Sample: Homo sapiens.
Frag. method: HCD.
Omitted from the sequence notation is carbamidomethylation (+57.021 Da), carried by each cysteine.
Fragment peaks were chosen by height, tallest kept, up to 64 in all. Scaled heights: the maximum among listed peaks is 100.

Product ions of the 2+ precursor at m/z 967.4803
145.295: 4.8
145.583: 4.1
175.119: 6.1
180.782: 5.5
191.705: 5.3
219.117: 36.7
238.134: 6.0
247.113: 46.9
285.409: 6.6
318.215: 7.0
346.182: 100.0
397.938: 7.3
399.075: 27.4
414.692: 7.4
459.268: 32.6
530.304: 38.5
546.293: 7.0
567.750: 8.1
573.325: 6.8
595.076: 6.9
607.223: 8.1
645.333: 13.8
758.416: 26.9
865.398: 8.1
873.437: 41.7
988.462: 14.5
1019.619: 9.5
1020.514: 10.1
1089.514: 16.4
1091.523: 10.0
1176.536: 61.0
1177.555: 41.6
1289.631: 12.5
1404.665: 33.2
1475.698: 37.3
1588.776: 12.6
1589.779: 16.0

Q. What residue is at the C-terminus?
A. Arginine, R.

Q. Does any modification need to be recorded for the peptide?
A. Yes, it has oxidation on M1.

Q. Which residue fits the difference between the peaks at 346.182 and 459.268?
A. They sit 113.086 apart, and that matches leucine or isoleucine (L/I) (residue mass 113.084).

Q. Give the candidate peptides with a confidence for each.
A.
  M[Oxidation]VVIADLSTDPTELEER	near certain, 99%

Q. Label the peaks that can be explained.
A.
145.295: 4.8 [?]
145.583: 4.1 [?]
175.119: 6.1 [y(1)]
180.782: 5.5 [?]
191.705: 5.3 [?]
219.117: 36.7 [a(2)]
238.134: 6.0 [?]
247.113: 46.9 [b(2)]
285.409: 6.6 [?]
318.215: 7.0 [?]
346.182: 100.0 [b(3)]
397.938: 7.3 [?]
399.075: 27.4 [?]
414.692: 7.4 [?]
459.268: 32.6 [b(4)]
530.304: 38.5 [b(5)]
546.293: 7.0 [y(4)]
567.750: 8.1 [?]
573.325: 6.8 [?]
595.076: 6.9 [?]
607.223: 8.1 [?]
645.333: 13.8 [b(6)]
758.416: 26.9 [b(7)]
865.398: 8.1 [?]
873.437: 41.7 [y(7)]
988.462: 14.5 [y(8)]
1019.619: 9.5 [?]
1020.514: 10.1 [?]
1089.514: 16.4 [y(9)]
1091.523: 10.0 [?]
1176.536: 61.0 [y(10)]
1177.555: 41.6 [?]
1289.631: 12.5 [y(11)]
1404.665: 33.2 [y(12)]
1475.698: 37.3 [y(13)]
1588.776: 12.6 [y(14)]
1589.779: 16.0 [y(14)+i]

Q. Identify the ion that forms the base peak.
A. The signal at m/z 346.182 corresponds to b(3), namely the first 3 residues (MVV), charge 1+.

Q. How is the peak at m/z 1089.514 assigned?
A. At m/z 1089.514 the ion is y(9), which denotes the last 9 residues (TDPTELEER), charge 1+.